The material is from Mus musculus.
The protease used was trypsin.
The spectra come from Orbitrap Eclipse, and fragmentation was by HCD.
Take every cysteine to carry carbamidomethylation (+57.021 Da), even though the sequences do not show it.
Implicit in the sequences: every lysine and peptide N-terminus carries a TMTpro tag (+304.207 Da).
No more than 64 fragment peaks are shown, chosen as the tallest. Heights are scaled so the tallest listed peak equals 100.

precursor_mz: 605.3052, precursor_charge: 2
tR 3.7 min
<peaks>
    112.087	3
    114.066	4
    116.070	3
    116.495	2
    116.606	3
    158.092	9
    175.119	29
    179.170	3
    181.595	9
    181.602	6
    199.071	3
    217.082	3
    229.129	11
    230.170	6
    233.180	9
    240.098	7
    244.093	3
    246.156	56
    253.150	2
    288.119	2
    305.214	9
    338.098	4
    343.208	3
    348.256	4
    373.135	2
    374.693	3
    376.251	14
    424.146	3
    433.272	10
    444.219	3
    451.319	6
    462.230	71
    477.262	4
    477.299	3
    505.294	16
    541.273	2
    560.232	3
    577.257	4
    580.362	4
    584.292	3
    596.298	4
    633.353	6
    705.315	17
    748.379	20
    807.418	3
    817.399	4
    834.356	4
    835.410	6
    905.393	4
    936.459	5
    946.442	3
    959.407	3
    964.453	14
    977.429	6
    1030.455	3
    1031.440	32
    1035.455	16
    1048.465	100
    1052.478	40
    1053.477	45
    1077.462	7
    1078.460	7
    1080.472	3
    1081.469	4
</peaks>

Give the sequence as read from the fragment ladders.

The precursor at m/z 605.3052, charge 2+, has a neutral mass of 1208.596 Da.

The y series goes from the C-terminus, and its starting value is water plus a proton (19.018):
y1 175.119: +156.101 = R
y2 246.156: +71.037 = A
y4 462.230: +216.074 = a gap consistent with D + T, or E + S
y5 577.257: +115.027 = D
y6 705.315: +128.058 = Q
y7 834.356: +129.041 = E
Step from the final y ion to the whole peptide (MH+): 375.25 = A with the terminal +304.21

Starting from a proton (1.007), the b series reads from the N-terminus:
b1 376.251: +375.244 = A with the terminal +304.21
b2 505.294: +129.043 = E
b3 633.353: +128.059 = Q
b4 748.379: +115.026 = D
b5 835.410: +87.031 = S
b6 964.453: +129.043 = E
MH+ minus water minus the last b ion: 227.14 = a gap consistent with A + R, or L/I + N, or Q + V

This spectrum was matched to AEQDSEAR, which has a computed mass of 1208.596 Da.

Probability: 99%
Peak annotations:
mz,ion
112.09,imm. R-NH3
158.09,y1-NH3
175.12,y1
199.07,internal SE-H2O
217.08,internal SE
229.13,y2-NH3
244.09,internal QD
246.16,y2
288.12,internal SEA
305.21,intact tag
348.26,a1
373.14,internal EQD
376.25,b1
444.22,y4-H2O
462.23,y4
477.30,a2
505.29,b2
560.23,y5-NH3
577.26,y5
596.30,parent-H2O(2+)
633.35,b3
705.32,y6
748.38,b4
807.42,a5
817.40,b5-H2O
834.36,y7
835.41,b5
936.46,a6
946.44,b6-H2O
964.45,b6